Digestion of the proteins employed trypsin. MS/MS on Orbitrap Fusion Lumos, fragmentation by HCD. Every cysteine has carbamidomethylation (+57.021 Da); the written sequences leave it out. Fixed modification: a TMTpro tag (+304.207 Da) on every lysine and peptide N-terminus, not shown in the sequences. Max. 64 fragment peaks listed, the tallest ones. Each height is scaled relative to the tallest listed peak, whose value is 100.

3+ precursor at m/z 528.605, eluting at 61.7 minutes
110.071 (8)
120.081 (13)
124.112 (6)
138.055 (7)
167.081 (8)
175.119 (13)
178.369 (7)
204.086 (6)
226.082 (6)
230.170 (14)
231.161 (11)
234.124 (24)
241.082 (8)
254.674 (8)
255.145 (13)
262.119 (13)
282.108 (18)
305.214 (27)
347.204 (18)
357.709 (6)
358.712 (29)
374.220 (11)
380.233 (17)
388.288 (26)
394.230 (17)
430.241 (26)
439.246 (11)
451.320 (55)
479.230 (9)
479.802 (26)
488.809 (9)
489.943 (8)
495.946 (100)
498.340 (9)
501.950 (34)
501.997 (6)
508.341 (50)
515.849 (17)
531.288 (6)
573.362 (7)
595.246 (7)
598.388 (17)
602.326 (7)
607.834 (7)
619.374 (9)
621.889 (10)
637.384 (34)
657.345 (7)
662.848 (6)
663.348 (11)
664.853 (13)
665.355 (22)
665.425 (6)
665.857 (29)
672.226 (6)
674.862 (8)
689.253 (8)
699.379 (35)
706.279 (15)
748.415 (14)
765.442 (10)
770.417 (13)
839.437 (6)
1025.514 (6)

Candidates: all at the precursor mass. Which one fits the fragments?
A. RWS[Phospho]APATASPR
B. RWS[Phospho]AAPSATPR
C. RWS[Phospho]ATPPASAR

A
For the b and y ions, the match counts are 7 for A, 5 for B and 4 for C.

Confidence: secure
Fragment assignments:
y1 +R 175.119
y4 +ASP 430.241
y5 +T 531.288
y6 +A 602.326
y7 +P 699.379
y8 +A 770.417
b1 2+ +R 231.161
y2-NH3 255.145
y9-H3PO4 839.437
y10-H3PO4 1025.514
b3-H3PO4 2+ 358.712
b4-H3PO4 2+ 394.230
b9-H3PO4 2+ 607.834
precursor-H3PO4 3+ 495.946
intact tag 305.214